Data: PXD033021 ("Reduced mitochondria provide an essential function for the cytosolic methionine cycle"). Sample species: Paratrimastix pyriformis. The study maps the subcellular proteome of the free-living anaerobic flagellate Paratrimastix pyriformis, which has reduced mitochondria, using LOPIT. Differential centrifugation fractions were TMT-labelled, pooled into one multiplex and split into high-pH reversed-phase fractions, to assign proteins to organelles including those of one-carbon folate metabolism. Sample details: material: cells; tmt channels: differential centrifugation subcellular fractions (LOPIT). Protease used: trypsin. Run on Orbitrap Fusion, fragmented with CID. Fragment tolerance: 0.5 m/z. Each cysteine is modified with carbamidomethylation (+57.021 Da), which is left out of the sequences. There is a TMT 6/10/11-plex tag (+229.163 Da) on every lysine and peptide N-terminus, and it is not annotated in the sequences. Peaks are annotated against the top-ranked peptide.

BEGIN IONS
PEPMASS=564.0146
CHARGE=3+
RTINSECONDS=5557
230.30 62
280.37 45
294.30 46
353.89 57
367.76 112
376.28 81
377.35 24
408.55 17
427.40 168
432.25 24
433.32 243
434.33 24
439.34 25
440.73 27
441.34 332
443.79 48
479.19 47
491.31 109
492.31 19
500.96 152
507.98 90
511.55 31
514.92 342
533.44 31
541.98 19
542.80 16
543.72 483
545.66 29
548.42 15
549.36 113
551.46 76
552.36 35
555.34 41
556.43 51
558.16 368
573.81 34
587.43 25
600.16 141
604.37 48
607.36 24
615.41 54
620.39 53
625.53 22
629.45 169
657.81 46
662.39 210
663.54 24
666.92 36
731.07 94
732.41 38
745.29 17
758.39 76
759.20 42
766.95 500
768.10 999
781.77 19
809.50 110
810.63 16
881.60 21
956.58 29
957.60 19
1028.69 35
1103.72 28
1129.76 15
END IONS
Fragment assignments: 376.28 (y1 +K), 433.32 (y2 +G), 662.39 (y4 +TQ), 809.50 (y5 +F), 956.58 (y6 +F), 1103.72 (y7 +F), 587.43 (b1 +K), 294.30 (b1^2+), 367.76 (b2^2+ +F), 881.60 (b3 +F), 441.34 (b3^2+), 1028.69 (b4 +F), 514.92 (b4^2+), 1129.76 (b5 +T), 629.45 (b6^2+ +Q), 657.81 (b7^2+ +G), 558.16 (precursor-H2O^3+), 377.35 (y1 isotope), 434.33 (y2 isotope), 663.54 (y4 isotope), 810.63 (y5 isotope), 957.60 (y6 isotope)
First choice: KFFFTQGK
Probability correct: 0.99
Mods: only the fixed ones
Formula: C74[13C]12H131N14[15N]3O17
Calculated monoisotopic mass: 1689.0222 Da
Intensity explained: 37%
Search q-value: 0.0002
Protein match: Flavo-diiron protein FprA1 (PAPYR_9608, A0ABQ8UF57)
Location: 1292-1299
Organism: Paratrimastix pyriformis
Measured neutral mass: 1689.022 Da